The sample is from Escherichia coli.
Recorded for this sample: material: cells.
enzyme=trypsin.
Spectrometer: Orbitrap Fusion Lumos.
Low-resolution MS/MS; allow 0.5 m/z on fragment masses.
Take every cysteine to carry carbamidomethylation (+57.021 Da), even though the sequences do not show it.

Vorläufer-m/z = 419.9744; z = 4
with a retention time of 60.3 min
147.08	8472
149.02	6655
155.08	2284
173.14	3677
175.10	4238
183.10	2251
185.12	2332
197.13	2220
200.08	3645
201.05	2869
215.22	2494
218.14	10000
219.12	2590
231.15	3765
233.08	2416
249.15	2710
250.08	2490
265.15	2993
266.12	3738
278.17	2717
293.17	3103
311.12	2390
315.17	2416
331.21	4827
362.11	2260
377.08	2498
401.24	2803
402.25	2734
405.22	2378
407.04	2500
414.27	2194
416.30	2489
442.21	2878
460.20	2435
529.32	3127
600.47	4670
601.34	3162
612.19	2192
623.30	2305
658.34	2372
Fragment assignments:
* 147.08 = y1
* 200.08 = y2-H2O
* 218.14 = y2
* 249.15 = b2-NH3
* 266.12 = b2
* 331.21 = y3
* 377.08 = b3-NH3
* 405.22 = b7-H2O++
* 414.27 = b7++
* 442.21 = y4-H2O
* 460.20 = y4
* 600.47 = b10-H2O++
* 612.19 = b5
* 623.30 = y5
Top candidate: KHQFAQSLNYEIAK, 0.99
Modifications: none
Precursor error: +0.2 ppm
Backbone bonds with an ion: 8 of 13
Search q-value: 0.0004
Measured neutral mass: 1675.868 Da
Order not shown by the fragments: K1-H2, Q3-A5, Q6-S7, L8-N9